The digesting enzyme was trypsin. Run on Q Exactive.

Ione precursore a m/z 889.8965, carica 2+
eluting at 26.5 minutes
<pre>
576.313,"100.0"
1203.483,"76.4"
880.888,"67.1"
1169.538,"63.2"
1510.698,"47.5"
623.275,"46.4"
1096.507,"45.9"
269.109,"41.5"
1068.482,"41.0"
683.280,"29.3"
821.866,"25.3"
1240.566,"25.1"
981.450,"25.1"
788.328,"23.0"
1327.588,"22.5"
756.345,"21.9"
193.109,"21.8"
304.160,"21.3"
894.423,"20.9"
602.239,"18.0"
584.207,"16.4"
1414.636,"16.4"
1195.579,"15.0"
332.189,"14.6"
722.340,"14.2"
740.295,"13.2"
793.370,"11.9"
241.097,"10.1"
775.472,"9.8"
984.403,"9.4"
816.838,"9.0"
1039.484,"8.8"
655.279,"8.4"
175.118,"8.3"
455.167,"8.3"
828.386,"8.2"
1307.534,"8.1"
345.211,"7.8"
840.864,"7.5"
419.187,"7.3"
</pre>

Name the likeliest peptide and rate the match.
HMGEEVGPNHDPFGAGK
ID confidence: almost certain

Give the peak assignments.
b2: 269.11
y4: 332.19
b8^2: 419.19
b4: 455.17
y6: 576.31
b5: 584.21
b11^2: 602.24
a6: 655.28
b6: 683.28
b7: 740.30
b15^2: 788.33
b16^2: 816.84
y8: 828.39
parent-H2O^2: 880.89
y10: 1039.48
y11: 1096.51
y12: 1195.58
b11: 1203.48
y15: 1510.70

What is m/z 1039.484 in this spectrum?
The signal at m/z 1039.484 corresponds to y10, namely the last 10 residues (PNHDPFGAGK), charge 1+.

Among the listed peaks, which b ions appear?
b2, b4, b5, b6, b7, b8, b11, b15 and b16.